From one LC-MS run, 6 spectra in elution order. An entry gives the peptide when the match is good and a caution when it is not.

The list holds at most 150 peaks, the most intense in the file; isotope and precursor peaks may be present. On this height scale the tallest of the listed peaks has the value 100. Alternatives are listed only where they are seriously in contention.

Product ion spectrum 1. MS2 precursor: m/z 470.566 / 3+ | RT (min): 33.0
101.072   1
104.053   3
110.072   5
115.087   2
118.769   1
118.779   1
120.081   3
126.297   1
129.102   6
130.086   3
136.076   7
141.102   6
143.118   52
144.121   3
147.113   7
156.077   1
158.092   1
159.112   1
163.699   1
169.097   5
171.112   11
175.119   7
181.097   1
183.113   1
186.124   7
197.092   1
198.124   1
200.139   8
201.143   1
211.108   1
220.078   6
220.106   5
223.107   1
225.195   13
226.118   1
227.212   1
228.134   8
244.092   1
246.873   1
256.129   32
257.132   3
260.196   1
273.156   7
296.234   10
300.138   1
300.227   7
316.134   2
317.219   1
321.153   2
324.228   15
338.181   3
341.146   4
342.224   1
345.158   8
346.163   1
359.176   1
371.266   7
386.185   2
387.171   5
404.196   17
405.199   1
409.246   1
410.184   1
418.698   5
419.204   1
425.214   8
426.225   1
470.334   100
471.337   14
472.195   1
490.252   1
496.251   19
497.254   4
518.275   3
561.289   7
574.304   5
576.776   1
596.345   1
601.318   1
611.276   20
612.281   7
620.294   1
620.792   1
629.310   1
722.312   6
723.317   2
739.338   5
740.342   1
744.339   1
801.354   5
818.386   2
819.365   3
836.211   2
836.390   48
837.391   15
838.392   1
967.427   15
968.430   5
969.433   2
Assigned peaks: 175.119 y1 +R | 338.181 y2 +Y | 425.214 y3 +S | 496.251 y4 +A | 611.276 y5 +D | 739.338 y6 +Q | 836.390 y7 +P | 418.698 y7^2+ | 967.427 y8 +M | 576.776 y9^2+ +K[+57.0215] | 620.294 y10^2+ +S | 171.112 b2 +AV | 574.304 b5 +SK[+57.0215]M | 158.092 y1-17 | 321.153 y2-17 | 722.312 y6-17 | 818.386 y7-18 | 819.365 y7-17 | 410.184 y7-17^2+ | 143.118 a2 | 198.124 internal PQ-28 | 226.118 internal PQ | 244.092 internal QD | 273.156 internal SK[+57.0215] | 341.146 internal PQD | 386.185 internal SK[+57.0215]M-18 | 404.196 internal SK[+57.0215]M | 101.072 Q immonium | 104.053 M immonium | 136.076 Y immonium | 144.121 a2 13C | 405.199 internal SK[+57.0215]M 13C | 497.254 y4 13C | 612.281 y5 13C | 620.792 y10^2+ 13C | 723.317 y6-17 13C | 740.342 y6 13C | 837.391 y7 13C | 838.392 y7 13C2 | 968.430 y8 13C | 969.433 y8 13C2
Interpretation: AVSK[+57.0215]MPQDASYR (confidence 90%)
PTMs: carbamidomethylation on K4
Explained intensity: 47%
Bonds covered: 10 of 11

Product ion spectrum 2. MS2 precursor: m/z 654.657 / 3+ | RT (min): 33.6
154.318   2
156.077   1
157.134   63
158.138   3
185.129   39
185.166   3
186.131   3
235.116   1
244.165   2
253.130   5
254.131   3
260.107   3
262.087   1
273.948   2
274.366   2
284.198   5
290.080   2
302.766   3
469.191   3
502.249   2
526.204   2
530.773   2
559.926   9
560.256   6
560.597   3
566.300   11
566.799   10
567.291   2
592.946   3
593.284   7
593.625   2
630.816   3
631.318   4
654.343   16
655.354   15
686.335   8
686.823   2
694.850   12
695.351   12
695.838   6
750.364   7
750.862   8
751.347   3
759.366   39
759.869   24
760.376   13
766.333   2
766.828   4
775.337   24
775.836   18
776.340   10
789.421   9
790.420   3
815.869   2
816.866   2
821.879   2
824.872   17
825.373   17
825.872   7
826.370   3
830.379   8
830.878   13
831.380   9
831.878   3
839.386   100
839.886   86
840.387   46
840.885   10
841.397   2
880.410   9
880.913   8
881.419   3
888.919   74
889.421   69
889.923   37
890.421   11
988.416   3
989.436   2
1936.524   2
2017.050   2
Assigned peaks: 789.421 y7 | 530.773 y9^2+ +RD | 566.300 y10^2+ +A | 630.816 y11^2+ +E | 694.850 y12^2+ +Q | 759.366 y13^2+ +E | 839.386 y14^2+ +C[+57.0215] | 559.926 y14^3+ | 888.919 y15^2+ +V | 592.946 y15^3+ | 185.129 b2 +AL | 284.198 b3 +V | 830.379 b7 | 686.335 y12-17^2+ | 750.364 y13-18^2+ | 750.862 y13-17^2+ | 830.878 y14-17^2+ | 880.410 y15-17^2+ | 157.134 a2 | 260.107 internal VC[+57.0215] | 262.087 internal C[+57.0215]E-28 | 290.080 internal C[+57.0215]E | 158.138 a2 13C | 186.131 b2 13C | 560.256 y14^3+ 13C | 566.799 y10^2+ 13C | 593.284 y15^3+ 13C | 631.318 y11^2+ 13C | 695.351 y12^2+ 13C | 759.869 y13^2+ 13C | 760.376 y13^2+ 13C2 | 790.420 y7 13C | 831.380 y14-17^2+ 13C | 831.878 y14-17^2+ 13C2 | 839.886 y14^2+ 13C | 840.387 y14^2+ 13C2 | 840.885 y14^2+ 13C3 | 880.913 y15-17^2+ 13C | 881.419 y15-17^2+ 13C2 | 889.421 y15^2+ 13C | 889.923 y15^2+ 13C2 | 890.421 y15^2+ 13C3
Interpretation: ALVC[+57.0215]EQEARDANTRAEK via the M+1 peak (confidence 99%)
PTMs: carbamidomethylation on C4
Explained intensity: 80%
Bonds covered: 8 of 16

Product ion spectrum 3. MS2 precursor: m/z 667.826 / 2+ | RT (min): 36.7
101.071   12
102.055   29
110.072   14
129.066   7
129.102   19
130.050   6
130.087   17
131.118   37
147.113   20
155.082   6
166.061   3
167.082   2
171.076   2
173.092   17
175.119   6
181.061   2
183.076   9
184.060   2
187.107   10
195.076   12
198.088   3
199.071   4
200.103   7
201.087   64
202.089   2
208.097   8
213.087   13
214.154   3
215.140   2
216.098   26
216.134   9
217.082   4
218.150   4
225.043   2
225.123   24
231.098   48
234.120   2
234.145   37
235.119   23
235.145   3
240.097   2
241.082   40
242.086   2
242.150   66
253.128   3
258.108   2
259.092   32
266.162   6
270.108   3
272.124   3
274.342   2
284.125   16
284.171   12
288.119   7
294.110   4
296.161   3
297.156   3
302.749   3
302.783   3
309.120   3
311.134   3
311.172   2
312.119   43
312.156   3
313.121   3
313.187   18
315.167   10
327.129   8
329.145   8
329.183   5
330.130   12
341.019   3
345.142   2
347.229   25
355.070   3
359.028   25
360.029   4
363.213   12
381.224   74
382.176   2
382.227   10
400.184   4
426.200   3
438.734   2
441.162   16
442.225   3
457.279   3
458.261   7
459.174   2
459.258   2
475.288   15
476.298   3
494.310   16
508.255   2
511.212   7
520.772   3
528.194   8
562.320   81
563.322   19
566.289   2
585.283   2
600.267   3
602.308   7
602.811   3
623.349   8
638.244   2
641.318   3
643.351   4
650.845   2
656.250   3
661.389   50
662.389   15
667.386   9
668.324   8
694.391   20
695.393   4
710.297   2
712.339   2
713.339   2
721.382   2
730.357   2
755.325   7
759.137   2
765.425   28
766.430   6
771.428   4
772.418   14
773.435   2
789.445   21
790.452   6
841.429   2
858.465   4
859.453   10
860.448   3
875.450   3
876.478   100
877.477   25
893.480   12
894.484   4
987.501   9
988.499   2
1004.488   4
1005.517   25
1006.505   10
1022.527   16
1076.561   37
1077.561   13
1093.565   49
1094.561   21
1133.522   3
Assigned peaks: 147.113 y1 +K | 234.145 y2 +S | 347.229 y3 +L | 475.288 y4 +Q | 562.320 y5 +S | 661.389 y6 +V | 789.445 y7 +Q | 876.478 y8 +S | 1005.517 y9 +E | 1076.561 y10 +A | 259.092 b2 +EE | 330.130 b3 +A | 459.174 b4 +E | 129.102 y1-18 | 130.087 y1-17 | 216.134 y2-18 | 457.279 y4-18 | 458.261 y4-17 | 772.418 y7-17 | 858.465 y8-18 | 859.453 y8-17 | 241.082 b2-18 | 312.119 b3-18 | 441.162 b4-18 | 528.194 b5-18 | 656.250 b6-18 | 755.325 b7-18 | 102.055 a1 | 231.098 a2 | 173.092 internal EA-28 | 183.076 internal EA-18 | 187.107 internal VS | 198.088 internal SQ-18 | 199.071 internal ES-18 | 201.087 internal EA | 214.154 internal QL-28 | 216.098 internal SQ | 217.082 internal ES | 242.150 internal QL | 270.108 internal AES-18 | 288.119 internal AES | 297.156 internal SQV-18 | 311.172 internal SQL-18 | 315.167 internal SQV | 327.129 internal ESQ-18 | 329.183 internal SQL | 345.142 internal ESQ | 101.071 Q immonium | 202.089 internal EA 13C | 242.086 b2-18 13C | 313.121 b3-18 13C | 563.322 y5 13C | 662.389 y6 13C | 790.452 y7 13C | 877.477 y8 13C | 1077.561 y10 13C
Interpretation: EEAESQVSQLSK (confidence 99%)
PTMs: none
Explained intensity: 60%
Bonds covered: 10 of 11

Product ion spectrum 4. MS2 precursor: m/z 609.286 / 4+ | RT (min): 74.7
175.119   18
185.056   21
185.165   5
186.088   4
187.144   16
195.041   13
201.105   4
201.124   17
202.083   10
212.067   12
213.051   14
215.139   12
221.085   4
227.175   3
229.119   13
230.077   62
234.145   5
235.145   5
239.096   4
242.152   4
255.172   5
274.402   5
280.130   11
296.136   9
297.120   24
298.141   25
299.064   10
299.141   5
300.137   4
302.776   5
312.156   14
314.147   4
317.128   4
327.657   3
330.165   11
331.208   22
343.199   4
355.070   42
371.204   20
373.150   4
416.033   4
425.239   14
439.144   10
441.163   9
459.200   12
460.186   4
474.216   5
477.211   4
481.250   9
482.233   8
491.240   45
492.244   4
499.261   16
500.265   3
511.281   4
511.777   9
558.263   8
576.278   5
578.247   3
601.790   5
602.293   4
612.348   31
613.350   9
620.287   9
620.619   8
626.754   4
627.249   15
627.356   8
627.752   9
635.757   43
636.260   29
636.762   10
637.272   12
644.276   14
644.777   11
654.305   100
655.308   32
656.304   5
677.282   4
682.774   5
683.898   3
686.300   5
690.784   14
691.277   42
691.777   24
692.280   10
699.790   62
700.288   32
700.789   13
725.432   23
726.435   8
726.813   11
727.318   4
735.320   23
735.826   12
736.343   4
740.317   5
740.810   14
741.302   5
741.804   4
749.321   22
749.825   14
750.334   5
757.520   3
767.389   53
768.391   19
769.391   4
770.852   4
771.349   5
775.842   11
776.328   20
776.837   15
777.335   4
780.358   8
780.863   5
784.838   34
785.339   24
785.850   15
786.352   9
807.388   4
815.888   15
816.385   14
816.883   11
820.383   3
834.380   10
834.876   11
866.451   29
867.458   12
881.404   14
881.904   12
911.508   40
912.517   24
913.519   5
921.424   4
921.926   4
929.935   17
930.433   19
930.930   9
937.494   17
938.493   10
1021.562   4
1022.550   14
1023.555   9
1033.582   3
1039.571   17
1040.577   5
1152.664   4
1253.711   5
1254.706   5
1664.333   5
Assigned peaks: 175.119 y1 +R | 331.208 y3 +GV | 491.240 y4 +C[+57.0215] | 654.305 y5 +Y | 327.657 y5^2+ | 767.389 y6 +I | 866.451 y7 +V | 937.494 y8 +A | 780.358 y13^2+ | 815.888 y14^2+ +A | 881.404 y15^2+ +M | 929.935 y16^2+ +P | 186.088 b2 +QG | 314.147 b3 +Q | 477.211 b4 +Y | 576.278 b5 +V | 474.216 y4-17 | 637.272 y5-17 | 921.424 y16-17^2+ | 296.136 b3-18 | 297.120 b3-17 | 459.200 b4-18 | 460.186 b4-17 | 558.263 b5-18 | 300.137 internal PMA | 317.128 internal C[+57.0215]GV | 492.244 y4 13C | 655.308 y5 13C | 768.391 y6 13C | 769.391 y6 13C2 | 780.863 y13^2+ 13C | 816.385 y14^2+ 13C | 816.883 y14^2+ 13C2 | 867.458 y7 13C | 881.904 y15^2+ 13C | 921.926 y16-17^2+ 13C | 930.433 y16^2+ 13C | 930.930 y16^2+ 13C2 | 938.493 y8 13C
Interpretation: QGQYVPMAIEDQVAVIYC[+57.0215]GVR with a calcium ion in place of two protons (+37.947 Da) (unlocalised) (confidence 90%)

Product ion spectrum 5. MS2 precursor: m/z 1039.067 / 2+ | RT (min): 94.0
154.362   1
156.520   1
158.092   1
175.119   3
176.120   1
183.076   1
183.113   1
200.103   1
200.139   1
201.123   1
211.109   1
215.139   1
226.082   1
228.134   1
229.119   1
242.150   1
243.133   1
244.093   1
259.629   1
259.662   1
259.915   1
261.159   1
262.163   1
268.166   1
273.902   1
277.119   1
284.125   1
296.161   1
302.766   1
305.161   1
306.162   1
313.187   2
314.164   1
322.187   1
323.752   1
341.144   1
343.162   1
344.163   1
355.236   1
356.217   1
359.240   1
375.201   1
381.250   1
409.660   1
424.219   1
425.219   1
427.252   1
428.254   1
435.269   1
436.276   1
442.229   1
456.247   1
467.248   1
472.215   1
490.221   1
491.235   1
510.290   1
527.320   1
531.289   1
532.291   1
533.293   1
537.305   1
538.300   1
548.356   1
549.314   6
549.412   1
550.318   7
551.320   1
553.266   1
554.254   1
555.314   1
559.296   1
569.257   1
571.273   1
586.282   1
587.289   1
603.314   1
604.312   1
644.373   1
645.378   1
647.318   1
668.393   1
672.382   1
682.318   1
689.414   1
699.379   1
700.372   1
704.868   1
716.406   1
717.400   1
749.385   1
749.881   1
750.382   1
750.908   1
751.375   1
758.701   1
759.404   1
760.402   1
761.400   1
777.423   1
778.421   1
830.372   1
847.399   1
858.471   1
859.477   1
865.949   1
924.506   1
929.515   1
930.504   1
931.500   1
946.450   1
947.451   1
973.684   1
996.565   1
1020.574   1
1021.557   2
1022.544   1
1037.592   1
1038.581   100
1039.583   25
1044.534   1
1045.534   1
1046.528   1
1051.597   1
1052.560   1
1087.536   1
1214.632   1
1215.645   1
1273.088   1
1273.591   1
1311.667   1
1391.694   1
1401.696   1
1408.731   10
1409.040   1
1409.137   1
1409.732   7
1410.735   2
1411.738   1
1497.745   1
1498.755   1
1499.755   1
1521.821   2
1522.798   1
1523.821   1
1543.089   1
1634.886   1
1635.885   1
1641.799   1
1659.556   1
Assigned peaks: 175.119 y1 +R | 322.187 y2 +F | 435.269 y3 +L | 548.356 y4 +L | 1051.597 y8 | 1311.667 y10 +ME | 1408.731 y11 +P | 704.868 y11^2+ | 1521.821 y12 +L | 1634.886 y13 +L | 243.133 b2 +EL | 442.229 b4 +AQ | 555.314 b5 +L | 668.393 b6 +L | 158.092 y1-17 | 305.161 y2-17 | 1391.694 y11-17 | 296.161 b3-18 | 424.219 b4-18 | 537.305 b5-18 | 215.139 a2 | 527.320 a5 | 313.187 internal LAQ | 355.236 internal QLL | 375.201 internal NFL | 176.120 y1 13C | 306.162 y2-17 13C | 425.219 b4-18 13C | 436.276 y3 13C | 1409.732 y11 13C | 1410.735 y11 13C2 | 1411.738 y11 13C3 | 1635.885 y13 13C
Interpretation: ELAQLLPMEENFLLLFR via the M+1 peak (confidence 99%)
PTMs: none
Explained intensity: 17%
Bonds covered: 10 of 16

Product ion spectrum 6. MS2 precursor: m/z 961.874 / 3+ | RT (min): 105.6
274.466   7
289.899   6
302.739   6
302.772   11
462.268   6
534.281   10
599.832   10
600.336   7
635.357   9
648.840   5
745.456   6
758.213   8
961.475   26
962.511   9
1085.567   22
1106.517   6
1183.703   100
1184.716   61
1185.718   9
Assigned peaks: 745.456 y7 | 1183.703 y11 | 1085.567 b10 | 1184.716 y11 13C | 1185.718 y11 13C2
Interpretation: IPPEVMGLTFLAAGTSIPDLITSVIVAR via the M+2 peak (confidence 60%)

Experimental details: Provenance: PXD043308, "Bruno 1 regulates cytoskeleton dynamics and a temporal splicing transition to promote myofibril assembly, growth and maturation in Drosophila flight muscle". The sample analysed here came from Drosophila melanogaster. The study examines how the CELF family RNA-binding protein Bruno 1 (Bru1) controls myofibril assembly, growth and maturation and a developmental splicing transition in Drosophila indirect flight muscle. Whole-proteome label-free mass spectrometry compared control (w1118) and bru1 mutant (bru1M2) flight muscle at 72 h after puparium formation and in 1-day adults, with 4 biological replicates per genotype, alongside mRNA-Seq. Experimental condition: material: flight muscle. The sample was digested using trypsin. Fragment spectra were generated by HCD and measured on Q Exactive HF.